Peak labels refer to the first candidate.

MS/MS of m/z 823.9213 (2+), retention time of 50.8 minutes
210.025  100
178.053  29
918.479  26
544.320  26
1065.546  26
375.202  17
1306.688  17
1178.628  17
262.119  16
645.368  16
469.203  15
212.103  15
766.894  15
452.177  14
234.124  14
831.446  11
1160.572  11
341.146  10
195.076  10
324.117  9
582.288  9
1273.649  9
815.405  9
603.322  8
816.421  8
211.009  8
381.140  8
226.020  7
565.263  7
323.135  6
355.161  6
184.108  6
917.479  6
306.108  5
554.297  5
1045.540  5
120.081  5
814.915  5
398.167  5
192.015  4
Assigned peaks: 120.08 = imm F | 184.11 = a2 | 195.08 = b2-NH3 | 212.10 = b2 | 323.14 = b3-H2O | 324.12 = b3-NH3 | 341.15 = b3 | 355.16 = internal PEGA | 381.14 = b4-NH3 | 398.17 = b4 | 452.18 = b5-NH3 | 469.20 = b5 | 544.32 = y5 | 554.30 = a6 | 565.26 = b6-NH3 | 582.29 = b6 | 645.37 = y6 | 766.89 = y14++ | 814.92 = precursor-H2O++ | 815.41 = precursor-NH3++ | 831.45 = y7 | 918.48 = y8 | 1065.55 = y9 | 1178.63 = y10 | 1306.69 = y12
Candidate sequences:
#1 NPEGALFSWTPSGRK (99%)
Modifications: none
Elemental formula: C74H111N21O22
Calculated mass: 1645.8213 Da
Error: +4.1 ppm
Residues whose order the peaks leave open: P11-K15

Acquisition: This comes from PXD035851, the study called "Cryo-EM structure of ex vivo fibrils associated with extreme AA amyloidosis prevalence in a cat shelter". Sample organism: Felis catus. Sample details: strain: domestic short hair; material: kidney; health: AA amyloidosis with renal failure; setting: animal shelter. Cleaved with trypsin. The instrument in this experiment was Q Exactive; ions were fragmented by HCD.